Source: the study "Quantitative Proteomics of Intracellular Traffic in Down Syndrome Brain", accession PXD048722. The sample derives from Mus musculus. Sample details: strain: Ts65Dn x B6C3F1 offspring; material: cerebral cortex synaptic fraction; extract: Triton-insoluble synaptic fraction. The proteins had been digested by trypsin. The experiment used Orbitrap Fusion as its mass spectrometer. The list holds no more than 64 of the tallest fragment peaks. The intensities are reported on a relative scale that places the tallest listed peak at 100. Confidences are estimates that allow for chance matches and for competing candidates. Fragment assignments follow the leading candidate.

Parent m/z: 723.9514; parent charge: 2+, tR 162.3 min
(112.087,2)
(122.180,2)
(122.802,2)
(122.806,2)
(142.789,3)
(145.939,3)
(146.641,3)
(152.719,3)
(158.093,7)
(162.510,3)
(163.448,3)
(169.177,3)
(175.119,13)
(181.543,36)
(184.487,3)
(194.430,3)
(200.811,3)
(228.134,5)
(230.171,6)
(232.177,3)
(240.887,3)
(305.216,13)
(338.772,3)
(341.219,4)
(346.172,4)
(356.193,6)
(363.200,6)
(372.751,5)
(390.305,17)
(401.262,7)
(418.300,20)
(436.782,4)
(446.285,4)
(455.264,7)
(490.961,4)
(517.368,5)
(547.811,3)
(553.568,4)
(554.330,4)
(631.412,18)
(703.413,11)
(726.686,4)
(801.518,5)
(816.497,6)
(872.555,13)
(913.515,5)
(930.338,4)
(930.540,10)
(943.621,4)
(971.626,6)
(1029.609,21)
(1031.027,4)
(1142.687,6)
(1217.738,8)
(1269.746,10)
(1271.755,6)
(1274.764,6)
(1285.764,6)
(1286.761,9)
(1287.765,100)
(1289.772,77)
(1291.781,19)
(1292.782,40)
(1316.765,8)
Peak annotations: 1029.609: y10; 418.300: b1; 631.412: b3; 390.305: a1; 175.119: y1; 872.555: b6; 305.216: tag ion; 703.413: y7; 930.540: y9; 158.093: y1-NH3; 816.497: y8; 363.200: y3; 971.626: b7; 356.193: internal NIGA; 228.134: internal GAV; 913.515: y9-NH3; 517.368: b2; 801.518: b5; 341.219: internal IGAV; 346.172: y3-NH3; 112.087: Imm-R-NH3
ID: [+304.2071]-IVNIGAVLSTR
Match probability: 0.99
Modified residues: a TMTpro tag on the N-terminus
Formula: C58[13C]7H116N16[15N]2O18
Precursor error: -0.6 ppm
Protein match: Glutamate receptor ionotropic, NMDA 1 (Grin1, P35438)
Position in protein: 26-36
Order not shown by the fragments: S9-T10